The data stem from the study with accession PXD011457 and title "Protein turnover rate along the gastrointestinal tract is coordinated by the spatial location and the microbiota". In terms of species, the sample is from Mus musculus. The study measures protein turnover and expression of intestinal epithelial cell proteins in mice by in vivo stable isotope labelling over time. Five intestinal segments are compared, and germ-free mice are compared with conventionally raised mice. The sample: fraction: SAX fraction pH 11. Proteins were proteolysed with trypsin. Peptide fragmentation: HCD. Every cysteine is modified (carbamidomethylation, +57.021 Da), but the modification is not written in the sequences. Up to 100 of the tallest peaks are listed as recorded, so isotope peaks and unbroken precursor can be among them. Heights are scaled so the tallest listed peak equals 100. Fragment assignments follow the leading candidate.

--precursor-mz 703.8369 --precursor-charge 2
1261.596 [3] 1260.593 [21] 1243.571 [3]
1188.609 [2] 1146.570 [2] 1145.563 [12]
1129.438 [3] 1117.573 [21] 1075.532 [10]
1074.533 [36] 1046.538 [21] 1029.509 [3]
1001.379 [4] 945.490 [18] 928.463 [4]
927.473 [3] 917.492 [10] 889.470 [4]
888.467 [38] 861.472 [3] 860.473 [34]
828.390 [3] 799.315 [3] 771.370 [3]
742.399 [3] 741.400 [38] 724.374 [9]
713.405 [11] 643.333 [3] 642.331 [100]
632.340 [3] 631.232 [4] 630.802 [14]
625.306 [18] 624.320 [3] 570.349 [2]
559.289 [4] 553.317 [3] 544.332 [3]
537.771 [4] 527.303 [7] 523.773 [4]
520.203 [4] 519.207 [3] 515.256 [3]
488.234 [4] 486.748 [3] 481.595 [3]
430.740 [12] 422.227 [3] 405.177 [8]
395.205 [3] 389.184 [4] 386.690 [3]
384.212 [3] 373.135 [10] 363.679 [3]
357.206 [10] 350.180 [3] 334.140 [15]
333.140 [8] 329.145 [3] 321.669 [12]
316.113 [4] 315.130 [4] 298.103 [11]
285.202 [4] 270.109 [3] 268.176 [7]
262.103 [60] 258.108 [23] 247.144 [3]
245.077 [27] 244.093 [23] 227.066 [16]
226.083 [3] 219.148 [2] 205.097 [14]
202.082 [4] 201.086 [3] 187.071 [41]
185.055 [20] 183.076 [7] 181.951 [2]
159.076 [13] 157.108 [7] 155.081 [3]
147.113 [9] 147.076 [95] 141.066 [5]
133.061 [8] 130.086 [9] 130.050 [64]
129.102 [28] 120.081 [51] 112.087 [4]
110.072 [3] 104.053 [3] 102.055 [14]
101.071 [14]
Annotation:
  642.331 b5
  147.076 y1
  130.050 y1-NH3
  262.103 y2
  120.081 imm. F
  187.071 GE internal
  888.467 b7
  741.400 b6
  1074.533 b9
  860.473 a7
  245.077 y2-NH3
  258.108 GEA internal
  244.093 y2-H2O
  1260.593 b11
  1046.538 a9
  1117.573 a10
  625.306 b5-NH3
  945.490 b8
  334.140 FGE internal
  630.802 b11++
  101.071 imm. Q
  205.097 FG internal
  102.055 imm. E
  159.076 GE-CO internal
  1145.563 b10
  713.405 a6
  373.135 GEAD internal
  1075.532 b9 isotope
  917.492 a8
  724.374 b6-NH3
  333.140 y3
  405.177 FGEA internal
  268.176 b2-NH3
  183.076 EA-H2O internal
  527.303 b4
  537.771 b9++
  315.130 y3-H2O
  112.087 imm. R-NH3
  928.463 b8-NH3
  889.470 b7 isotope
  316.113 y3-NH3
  285.202 b2
  329.145 NDV internal
  643.333 b5 isotope
  247.144 VF internal
  624.320 b5-H2O
  1243.571 b11-NH3
  201.086 EA internal
  742.399 b6 isotope
  519.207 y5
  861.472 a7 isotope
  1261.596 b11 isotope
  927.473 b8-H2O
  219.148 VF-CO internal
  1146.570 b10 isotope
Match: RKQNDVFGEADQ, near certain, 99%
Modifications: none
Elemental formula: C58H91N19O22
Monoisotopic mass: 1405.6586 Da
Error: +0.5 ppm
Protein: Rab GDP dissociation inhibitor alpha (Gdi1, P50396)
Protein positions: 436-447
Species: Mus musculus
Neutral mass: 1405.659 Da